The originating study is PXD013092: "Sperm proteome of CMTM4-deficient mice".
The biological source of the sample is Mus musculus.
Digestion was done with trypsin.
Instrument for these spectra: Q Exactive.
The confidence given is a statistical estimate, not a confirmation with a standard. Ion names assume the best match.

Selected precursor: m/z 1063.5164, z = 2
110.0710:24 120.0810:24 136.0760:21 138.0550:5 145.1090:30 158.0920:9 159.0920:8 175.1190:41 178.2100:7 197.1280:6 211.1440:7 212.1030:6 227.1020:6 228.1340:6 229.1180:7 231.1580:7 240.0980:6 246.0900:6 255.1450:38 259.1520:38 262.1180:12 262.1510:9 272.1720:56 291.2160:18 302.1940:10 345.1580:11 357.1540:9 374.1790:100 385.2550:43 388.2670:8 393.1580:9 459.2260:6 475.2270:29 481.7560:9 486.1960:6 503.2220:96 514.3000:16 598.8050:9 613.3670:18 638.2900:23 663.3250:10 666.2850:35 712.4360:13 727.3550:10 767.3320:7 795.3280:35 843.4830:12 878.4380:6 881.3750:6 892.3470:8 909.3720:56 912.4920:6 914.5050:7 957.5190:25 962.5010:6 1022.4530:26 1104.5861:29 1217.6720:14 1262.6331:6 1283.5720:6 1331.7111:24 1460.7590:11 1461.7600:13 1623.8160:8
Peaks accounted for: 175.12: y_1+ | 272.17: y_2+ | 385.26: y_3+ | 514.30: y_4+ | 613.37: y_5+ | 712.44: y_6+ | 843.48: y_7+ | 957.52: y_8+ | 1104.59: y_9+ | 1217.67: y_10+ | 1331.71: y_11+ | 1460.76: y_12+ | 1623.82: y_13+ | 259.15: b_1+ | 374.18: b_2+ | 503.22: b_3+ | 666.29: b_4+ | 795.33: b_5+ | 909.37: b_6+ | 1022.45: b_7+ | 1283.57: b_9+ | 158.09: y_1-NH3+ | 255.15: y_2-NH3+ | 357.15: b_2-NH3+ | 486.20: b_3-NH3+ | 892.35: b_6-NH3+ | 231.16: a_1+ | 475.23: a_3+ | 638.29: a_4+ | 767.33: a_5+ | 881.38: a_6+ | 211.14: int(IP) | 228.13: int(NL) | 229.12: int(VE) | 246.09: int(NM) | 262.12: int(FN) | 345.16: int(NMV) | 393.16: int(FNM) | 459.23: int(MVVE) | 120.08: F immonium | 136.08: Y immonium | 145.11: intact tag | 1461.76: y_12+ isotope
Top hit: (+144.10)-NDEYENLFNMVVEIPR [confident, 99%]
Modifications: an iTRAQ 4-plex tag on the N-terminus
Molecular formula: C91[13C]3H144N23[15N]O30S
Theoretical neutral mass: 2125.0272 Da
Precursor error: -4.2 ppm
Intensity explained: 85%
Backbone bonds with an ion: 15 of 15
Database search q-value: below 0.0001
Source protein: Inorganic pyrophosphatase 2, mitochondrial (Ppa2, Q91VM9)
Protein positions: 80-95